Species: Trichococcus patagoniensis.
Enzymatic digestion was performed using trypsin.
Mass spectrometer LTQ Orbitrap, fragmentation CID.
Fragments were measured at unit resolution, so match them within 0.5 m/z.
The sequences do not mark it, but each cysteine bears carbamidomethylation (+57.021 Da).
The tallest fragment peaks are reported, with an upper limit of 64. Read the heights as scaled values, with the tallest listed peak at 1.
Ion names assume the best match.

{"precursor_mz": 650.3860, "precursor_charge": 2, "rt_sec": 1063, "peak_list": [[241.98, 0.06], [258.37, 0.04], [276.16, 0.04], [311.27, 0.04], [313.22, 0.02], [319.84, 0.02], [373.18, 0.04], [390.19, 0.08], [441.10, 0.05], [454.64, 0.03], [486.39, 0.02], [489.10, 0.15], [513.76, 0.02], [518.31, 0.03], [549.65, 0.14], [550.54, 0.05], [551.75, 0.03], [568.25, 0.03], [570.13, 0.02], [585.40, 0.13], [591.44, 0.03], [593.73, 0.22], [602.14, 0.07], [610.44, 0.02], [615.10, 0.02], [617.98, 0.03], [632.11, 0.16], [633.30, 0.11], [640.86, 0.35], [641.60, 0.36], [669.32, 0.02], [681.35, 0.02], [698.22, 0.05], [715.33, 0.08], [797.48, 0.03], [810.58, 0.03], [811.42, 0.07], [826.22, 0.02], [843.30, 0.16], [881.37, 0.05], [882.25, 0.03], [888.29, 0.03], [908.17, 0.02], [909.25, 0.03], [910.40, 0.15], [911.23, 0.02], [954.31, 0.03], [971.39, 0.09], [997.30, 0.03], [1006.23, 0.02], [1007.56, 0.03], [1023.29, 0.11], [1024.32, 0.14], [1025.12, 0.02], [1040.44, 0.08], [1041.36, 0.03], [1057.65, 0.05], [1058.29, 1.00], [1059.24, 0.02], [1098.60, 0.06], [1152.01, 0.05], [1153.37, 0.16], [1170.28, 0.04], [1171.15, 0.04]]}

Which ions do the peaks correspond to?
276.16 → y2 +EK
390.19 → y3 +N
489.10 → y4 +V
602.14 → y5 +L
715.33 → y6 +L
843.30 → y7 +Q
971.39 → y8 +Q
1058.29 → y9 +S
593.73 → y10^2+ +K
241.98 → b2 +IK
811.42 → b7
910.40 → b8 +V
1024.32 → b9 +N
1153.37 → b10 +E
826.22 → y7-17
954.31 → y8-17
1040.44 → y9-18
568.25 → b5-17
681.35 → b6-17
1007.56 → b9-17
641.60 → prec-18^2+
911.23 → b8 isotope
1059.24 → y9 isotope

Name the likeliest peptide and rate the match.
IKSQQLLVNEK
Confidence: 99%

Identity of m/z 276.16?
m/z 276.16 = y2; the last 2 residues (EK), charge 1+.